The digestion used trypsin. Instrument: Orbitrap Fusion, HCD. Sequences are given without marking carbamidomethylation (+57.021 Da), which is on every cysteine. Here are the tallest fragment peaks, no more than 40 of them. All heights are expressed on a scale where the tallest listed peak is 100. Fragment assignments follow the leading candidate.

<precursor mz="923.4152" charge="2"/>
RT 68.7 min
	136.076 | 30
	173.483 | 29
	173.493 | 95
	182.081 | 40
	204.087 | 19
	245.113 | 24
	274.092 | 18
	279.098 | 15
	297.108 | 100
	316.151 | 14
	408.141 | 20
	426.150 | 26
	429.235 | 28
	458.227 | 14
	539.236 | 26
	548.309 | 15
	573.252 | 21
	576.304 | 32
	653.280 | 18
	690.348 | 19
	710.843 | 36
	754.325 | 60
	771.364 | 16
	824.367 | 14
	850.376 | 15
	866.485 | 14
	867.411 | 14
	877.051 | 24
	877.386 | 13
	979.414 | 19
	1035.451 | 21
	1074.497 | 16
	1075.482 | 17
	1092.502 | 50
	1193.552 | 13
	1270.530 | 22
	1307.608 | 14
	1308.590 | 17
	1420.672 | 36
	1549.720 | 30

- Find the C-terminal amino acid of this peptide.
  Y = tyrosine.

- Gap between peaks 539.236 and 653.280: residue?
  Gap 114.044: asparagine (N), residue mass 114.043.

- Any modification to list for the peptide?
  Modifications to report: none.

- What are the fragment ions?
  182.081 [y1+], 297.108 [y2+], 426.150 [y3+], 539.236 [y4+], 653.280 [y5+], 754.325 [y6+], 867.411 [y7+], 1270.530 [y10+], 316.151 [b3+], 429.235 [b4+], 576.304 [b5+], 690.348 [b6+], 850.376 [b7+], 979.414 [b8+], 1092.502 [b9+], 1193.552 [b10+], 1420.672 [b12+], 1549.720 [b13+], 279.098 [y2-H2O+], 408.141 [y3-H2O+], 1074.497 [b9-H2O+], 1075.482 [b9-NH3+], 548.309 [a5+], 458.227 [int EITN], 136.076 [imm Y]

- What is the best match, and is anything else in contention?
  SLDLFNCEITNLEDY
Reliability: very strong

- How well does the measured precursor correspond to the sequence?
  Theoretical m/z = 923.4142, thus error = +1.1 ppm.

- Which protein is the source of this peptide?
  Acidic leucine-rich nuclear phosphoprotein 32 family member E (ANP32E, Q9BTT0), residues 117 to 131.

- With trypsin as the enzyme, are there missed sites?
  Count: 0.